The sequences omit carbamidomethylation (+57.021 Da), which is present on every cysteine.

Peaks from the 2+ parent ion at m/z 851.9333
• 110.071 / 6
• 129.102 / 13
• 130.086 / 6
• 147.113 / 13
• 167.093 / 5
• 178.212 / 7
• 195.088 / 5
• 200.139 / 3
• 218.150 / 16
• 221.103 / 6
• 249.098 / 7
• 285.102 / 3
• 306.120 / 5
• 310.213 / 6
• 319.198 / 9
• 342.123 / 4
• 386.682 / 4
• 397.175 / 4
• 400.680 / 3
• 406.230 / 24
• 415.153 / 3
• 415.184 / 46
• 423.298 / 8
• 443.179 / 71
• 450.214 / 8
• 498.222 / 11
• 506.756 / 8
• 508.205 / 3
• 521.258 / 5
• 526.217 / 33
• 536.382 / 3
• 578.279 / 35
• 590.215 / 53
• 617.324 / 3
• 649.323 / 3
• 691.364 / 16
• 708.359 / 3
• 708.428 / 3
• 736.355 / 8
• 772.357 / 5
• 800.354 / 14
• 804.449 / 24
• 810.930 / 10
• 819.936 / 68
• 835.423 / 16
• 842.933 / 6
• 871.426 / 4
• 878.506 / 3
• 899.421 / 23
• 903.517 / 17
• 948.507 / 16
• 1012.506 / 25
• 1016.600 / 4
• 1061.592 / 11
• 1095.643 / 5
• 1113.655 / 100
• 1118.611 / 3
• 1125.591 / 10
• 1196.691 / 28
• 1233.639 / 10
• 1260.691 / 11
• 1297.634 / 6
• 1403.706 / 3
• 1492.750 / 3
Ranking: {"(pyro)-QHGHM(ox)PIVLIGDSTAK": "99%"}
PTMs: cyclisation to pyroglutamate on the N-terminus and oxidation on M5
Chemical formula: C74H119N21O23S
Mass error: +0.7 ppm
Backbone bonds with an ion: 14 of 15
Observed mass: 1701.852 Da
Fragment assignments:
immonium H: 110.071
y1-H2O: 129.102
y1-NH3: 130.086
y1: 147.113
internal HG-CO: 167.093
internal HG: 195.088
y2-H2O: 200.139
y2: 218.150
a2: 221.103
b2: 249.098
internal HM(ox): 285.102
b3: 306.120
internal PIV: 310.213
y3: 319.198
internal GHM(ox): 342.123
y4: 406.230
a4: 415.184
internal PIVL: 423.298
b4: 443.179
b8(2+): 450.214
b9(2+): 506.756
y5: 521.258
b5-CH4SO: 526.217
internal PIVLI: 536.382
y6: 578.279
b5: 590.215
b12(2+): 649.323
y7: 691.364
b7-CH4SO: 736.355
a7: 772.357
b7: 800.354
y8: 804.449
precursor-CH4SO(2+): 819.936
b8-CH4SO: 835.423
precursor-H2O(2+): 842.933
a8: 871.426
b8: 899.421
y9: 903.517
b9-CH4SO: 948.507
b9: 1012.506
y10: 1016.600
b10-CH4SO: 1061.592
y11-H2O: 1095.643
y11: 1113.655
b11-CH4SO: 1118.611
b10: 1125.591
y12-CH4SO: 1196.691
b12-CH4SO: 1233.639
y12: 1260.691
b12: 1297.634
b15-CH4SO: 1492.750

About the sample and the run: In terms of species, the sample is from Borreliella burgdorferi. Sample conditions: run type: fraction series; strain: B31-5A4; extract: total proteome, high pH reversed-phase fractionation; fraction: fraction 3.